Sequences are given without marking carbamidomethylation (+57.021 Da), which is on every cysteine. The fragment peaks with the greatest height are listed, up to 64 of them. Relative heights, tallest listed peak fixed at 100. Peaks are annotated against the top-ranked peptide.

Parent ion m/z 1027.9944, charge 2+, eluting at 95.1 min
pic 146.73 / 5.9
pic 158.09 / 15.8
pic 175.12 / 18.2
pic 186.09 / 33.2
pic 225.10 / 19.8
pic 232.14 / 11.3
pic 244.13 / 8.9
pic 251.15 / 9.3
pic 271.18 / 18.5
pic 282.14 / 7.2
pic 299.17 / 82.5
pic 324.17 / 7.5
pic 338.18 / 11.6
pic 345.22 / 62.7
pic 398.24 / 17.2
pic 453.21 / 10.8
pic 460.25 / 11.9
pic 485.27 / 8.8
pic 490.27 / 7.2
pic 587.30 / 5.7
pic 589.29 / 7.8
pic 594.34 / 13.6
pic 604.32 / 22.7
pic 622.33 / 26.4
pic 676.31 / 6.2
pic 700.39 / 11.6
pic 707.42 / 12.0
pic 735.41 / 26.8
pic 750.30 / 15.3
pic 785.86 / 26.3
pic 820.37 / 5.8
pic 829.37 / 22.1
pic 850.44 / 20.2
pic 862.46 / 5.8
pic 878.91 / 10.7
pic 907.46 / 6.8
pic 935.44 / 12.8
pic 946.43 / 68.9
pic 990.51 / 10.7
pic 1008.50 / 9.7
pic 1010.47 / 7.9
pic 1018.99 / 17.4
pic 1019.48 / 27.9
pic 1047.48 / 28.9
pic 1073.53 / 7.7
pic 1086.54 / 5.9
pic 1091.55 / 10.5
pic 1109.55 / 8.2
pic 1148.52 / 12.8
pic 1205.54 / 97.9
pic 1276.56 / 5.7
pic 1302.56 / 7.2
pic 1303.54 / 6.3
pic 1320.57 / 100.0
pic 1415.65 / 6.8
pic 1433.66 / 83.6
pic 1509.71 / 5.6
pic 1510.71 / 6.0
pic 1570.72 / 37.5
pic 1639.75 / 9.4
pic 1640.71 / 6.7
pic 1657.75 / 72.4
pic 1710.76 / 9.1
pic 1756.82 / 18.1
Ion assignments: none made
Candidate sequences: no peptide assigned
Observed mass: 2053.974 Da

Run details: The sample was taken from Mus musculus. Sample details: genotype: wild type. The digest was prepared with trypsin. Fragmentation: HCD; instrument: Q Exactive Plus.